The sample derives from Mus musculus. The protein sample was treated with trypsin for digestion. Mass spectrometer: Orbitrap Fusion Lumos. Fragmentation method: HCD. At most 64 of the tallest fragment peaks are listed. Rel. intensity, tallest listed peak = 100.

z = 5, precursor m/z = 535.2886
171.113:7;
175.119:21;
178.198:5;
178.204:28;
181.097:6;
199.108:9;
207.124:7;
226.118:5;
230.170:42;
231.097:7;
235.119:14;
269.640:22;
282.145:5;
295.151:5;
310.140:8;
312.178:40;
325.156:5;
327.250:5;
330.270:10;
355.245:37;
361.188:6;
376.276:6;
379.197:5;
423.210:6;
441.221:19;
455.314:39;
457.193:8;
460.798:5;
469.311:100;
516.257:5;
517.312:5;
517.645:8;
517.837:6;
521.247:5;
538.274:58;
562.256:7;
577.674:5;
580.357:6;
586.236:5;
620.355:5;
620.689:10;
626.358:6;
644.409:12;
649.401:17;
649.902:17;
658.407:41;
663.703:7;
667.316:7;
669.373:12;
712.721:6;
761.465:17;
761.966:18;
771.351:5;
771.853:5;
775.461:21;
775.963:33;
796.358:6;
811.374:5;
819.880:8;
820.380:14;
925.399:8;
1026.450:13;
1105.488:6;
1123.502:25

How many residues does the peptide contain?
Number of residues: 21.

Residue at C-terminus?
Arginine, written R.

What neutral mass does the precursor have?
Evaluating 5 × (m/z − 1.00728) gives 2671.407 Da.

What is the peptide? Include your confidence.
RVVPQK(tmt)PPPSPHPTEEEPEHR, probability 0.99

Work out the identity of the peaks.
175.12: y1, 312.18: y2, 441.22: y3, 538.27: y4, 269.64: y4++, 667.32: y5, 796.36: y6, 925.40: y7, 1026.45: y8, 1123.50: y9, 562.26: y9++, 771.35: y13++, 819.88: y14++, 355.25: b3, 580.36: b5, 469.31: b6++, 517.84: b7++, 658.41: b10++, 775.46: b12++, 517.31: b12+++, 626.36: b15+++, 669.37: b16+++, 295.15: y2-NH3, 423.21: y3-H2O, 521.25: y4-NH3, 325.16: y5-H2O++, 1105.49: y9-H2O, 811.37: y14-NH3++, 460.80: b6-NH3++, 649.40: b10-H2O++, 327.25: a3, 171.11: internal PT-CO, 181.10: internal PT-H2O, 199.11: internal PT, 207.12: internal PH-CO, 226.12: internal PQ, 231.10: internal TE, 235.12: internal PH, 282.15: internal PPS, 379.20: internal PPPS, 457.19: internal PTEE, 516.26: internal PPSPH, 586.24: internal PTEEE, 230.17: cleaved tag, 517.65: b12+++ M+1, 649.90: b10-H2O++ M+1, 771.85: y13++ M+1, 775.96: b12++ M+1, 820.38: y14++ M+1

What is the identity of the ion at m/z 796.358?
Ion y6 is the peak at m/z 796.358: the last 6 residues (EEPEHR), charge 1+.

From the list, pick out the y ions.
y1, y2, y3, y4, y5, y6, y7, y8, y9, y13 and y14.

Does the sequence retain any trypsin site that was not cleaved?
Yes; the enzyme missed 1, after R1.

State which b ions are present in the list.
b3, b5, b6, b7, b10, b12, b15 and b16.